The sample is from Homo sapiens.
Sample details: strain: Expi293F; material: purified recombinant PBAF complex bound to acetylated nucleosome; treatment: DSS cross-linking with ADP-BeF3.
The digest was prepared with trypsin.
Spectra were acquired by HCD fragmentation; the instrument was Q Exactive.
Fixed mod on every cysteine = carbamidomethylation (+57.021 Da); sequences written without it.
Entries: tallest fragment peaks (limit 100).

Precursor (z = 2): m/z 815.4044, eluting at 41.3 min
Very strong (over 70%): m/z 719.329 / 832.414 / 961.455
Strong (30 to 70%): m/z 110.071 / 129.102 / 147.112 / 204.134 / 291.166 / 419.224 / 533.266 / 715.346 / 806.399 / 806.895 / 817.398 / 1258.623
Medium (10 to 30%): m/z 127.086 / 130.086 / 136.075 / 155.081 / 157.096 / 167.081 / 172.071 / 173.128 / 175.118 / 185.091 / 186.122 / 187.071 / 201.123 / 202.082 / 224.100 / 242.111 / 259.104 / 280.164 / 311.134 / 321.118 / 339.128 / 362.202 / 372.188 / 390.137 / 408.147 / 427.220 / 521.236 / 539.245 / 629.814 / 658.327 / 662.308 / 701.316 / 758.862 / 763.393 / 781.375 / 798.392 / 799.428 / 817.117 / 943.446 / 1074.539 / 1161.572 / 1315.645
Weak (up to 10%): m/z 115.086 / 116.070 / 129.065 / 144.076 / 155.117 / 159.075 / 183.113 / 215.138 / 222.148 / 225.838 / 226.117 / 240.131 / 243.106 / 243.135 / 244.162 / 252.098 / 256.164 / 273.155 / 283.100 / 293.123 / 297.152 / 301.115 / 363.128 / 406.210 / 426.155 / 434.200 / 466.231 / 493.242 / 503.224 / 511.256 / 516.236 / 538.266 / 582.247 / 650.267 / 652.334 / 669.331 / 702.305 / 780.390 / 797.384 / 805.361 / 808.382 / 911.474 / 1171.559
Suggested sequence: ISNGPSLELGENGASGK
How sure: 99%
Modified residues: none; Formula: C67H112N20O27; Monoisotopic mass: 1628.8006 Da; Matched intensity: 74%; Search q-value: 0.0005; Protein: AT-rich interactive domain-containing protein 2 (ARID2, Q68CP9); Position in protein: 1322-1338; Species: Homo sapiens; Specificity: one end was not made by the enzyme; Residues whose order the peaks leave open: none
Explained peaks: {"internal-GP-CO": 127.09, "internal-GA": 129.07, "y1-H2O": 129.10, "y1-NH3": 130.09, "internal-NG-CO": 144.08, "y1": 147.11, "internal-GP": 155.08, "internal-PS-CO": 157.10, "internal-AS": 159.08, "internal-PS-H2O": 167.08, "internal-NG": 172.07, "a2": 173.13, "b2-H2O": 183.11, "internal-PS": 185.09, "y2-H2O": 186.12, "internal-GE": 187.07, "b2": 201.12, "internal-SN": 202.08, "y2": 204.13, "internal-LE-CO": 215.14, "internal-GPS-H2O": 224.10, "internal-GPS": 242.11, "internal-NGA": 243.11, "internal-LE": 243.14, "internal-SNG": 259.10, "y3-H2O": 273.16, "y3": 291.17, "b3-H2O": 297.15, "internal-GEN": 301.12, "y4": 362.20, "b4": 372.19, "y5": 419.22, "internal-PSLE": 427.22, "y6-NH3": 516.24, "y6": 533.27, "b6-H2O": 538.27, "b6-NH3": 539.25, "y13 2+": 629.81, "b7-NH3": 652.33, "y14 2+": 658.33, "y7": 662.31, "y8-H2O": 701.32, "y8-NH3": 702.31, "y15 2+": 715.35, "y8": 719.33, "y16 2+": 758.86, "b8-H2O": 780.39, "b8-NH3": 781.38, "b8": 798.39, "precursor-H2O 2+": 806.40, "precursor-NH3 2+": 806.90, "y9": 832.41, "b9": 911.47, "y10-H2O": 943.45, "y10": 961.46, "y11": 1074.54, "y12": 1161.57, "y13": 1258.62, "y14": 1315.65}